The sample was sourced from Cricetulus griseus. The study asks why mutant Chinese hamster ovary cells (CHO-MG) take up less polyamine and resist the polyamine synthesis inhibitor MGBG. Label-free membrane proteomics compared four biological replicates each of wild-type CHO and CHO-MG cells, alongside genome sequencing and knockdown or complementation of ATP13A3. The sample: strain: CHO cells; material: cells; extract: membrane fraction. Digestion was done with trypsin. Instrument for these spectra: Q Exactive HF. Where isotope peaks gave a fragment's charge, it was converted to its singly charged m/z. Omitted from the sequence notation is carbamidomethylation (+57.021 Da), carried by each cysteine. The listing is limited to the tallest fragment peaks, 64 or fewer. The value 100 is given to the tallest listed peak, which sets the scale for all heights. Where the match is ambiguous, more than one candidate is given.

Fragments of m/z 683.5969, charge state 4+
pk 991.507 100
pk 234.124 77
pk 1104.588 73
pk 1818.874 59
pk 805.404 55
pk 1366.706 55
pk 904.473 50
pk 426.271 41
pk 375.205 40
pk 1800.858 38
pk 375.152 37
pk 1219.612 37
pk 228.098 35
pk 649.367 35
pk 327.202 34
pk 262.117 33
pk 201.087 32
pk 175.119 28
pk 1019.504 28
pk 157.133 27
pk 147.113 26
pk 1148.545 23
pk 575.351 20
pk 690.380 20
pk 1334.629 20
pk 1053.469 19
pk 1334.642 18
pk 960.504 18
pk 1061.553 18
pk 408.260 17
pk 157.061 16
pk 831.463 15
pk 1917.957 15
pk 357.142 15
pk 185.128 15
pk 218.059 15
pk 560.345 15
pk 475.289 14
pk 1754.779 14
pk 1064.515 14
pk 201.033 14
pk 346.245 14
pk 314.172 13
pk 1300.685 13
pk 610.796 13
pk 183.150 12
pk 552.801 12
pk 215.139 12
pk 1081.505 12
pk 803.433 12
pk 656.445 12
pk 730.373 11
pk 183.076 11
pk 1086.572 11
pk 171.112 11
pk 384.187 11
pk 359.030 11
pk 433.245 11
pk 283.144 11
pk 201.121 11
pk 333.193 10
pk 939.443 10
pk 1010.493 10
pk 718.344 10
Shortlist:
1. SSAEIPTKVPSAQTN(deam)GTTEEQVEAKK | fairly confident, 90%
Molecular formula: C114H191N31O46
Monoisotopic mass: 2730.3559 Da
Intensity explained: 31%
Bond coverage: 12 of 25
Taxon: Cricetulus griseus
Measured neutral mass: 2730.358 Da
Residues the ladder does not order: S1-E4, I5-K8, P10-Q13, G16-T17, E20-V22, A24-K25
Identified fragments:
pk 991.507 100 ?
pk 234.124 77 ?
pk 1104.588 73 ?
pk 1818.874 59 y17
pk 805.404 55 ?
pk 1366.706 55 ?
pk 904.473 50 ?
pk 426.271 41 internal PTKV
pk 375.205 40 ?
pk 1800.858 38 y17-H2O
pk 375.152 37 b4
pk 1219.612 37 y11
pk 228.098 35 b3-H2O
pk 649.367 35 ?
pk 327.202 34 internal PTK
pk 262.117 33 ?
pk 201.087 32 ?
pk 175.119 28 ?
pk 1019.504 28 ?
pk 157.133 27 ?
pk 147.113 26 y1
pk 1148.545 23 ?
pk 575.351 20 ?
pk 690.380 20 ?
pk 1334.629 20 ?
pk 1053.469 19 ?
pk 1334.642 18 y12
pk 960.504 18 y8
pk 1061.553 18 y9
pk 408.260 17 ?
pk 157.061 16 b2-H2O
pk 831.463 15 y7
pk 1917.957 15 y18
pk 357.142 15 b4-H2O
pk 185.128 15 ?
pk 218.059 15 ?
pk 560.345 15 ?
pk 475.289 14 y4
pk 1754.779 14 ?
pk 1064.515 14 ?
pk 201.033 14 ?
pk 346.245 14 y3
pk 314.172 13 internal AEI
pk 1300.685 13 ?
pk 610.796 13 ?
pk 183.150 12 ?
pk 552.801 12 ?
pk 215.139 12 ?
pk 1081.505 12 ?
pk 803.433 12 ?
pk 656.445 12 ?
pk 730.373 11 ?
pk 183.076 11 ?
pk 1086.572 11 ?
pk 171.112 11 ?
pk 384.187 11 internal PSAQ
pk 359.030 11 ?
pk 433.245 11 ?
pk 283.144 11 ?
pk 201.121 11 ?
pk 333.193 10 ?
pk 939.443 10 ?
pk 1010.493 10 ?
pk 718.344 10 y13²⁺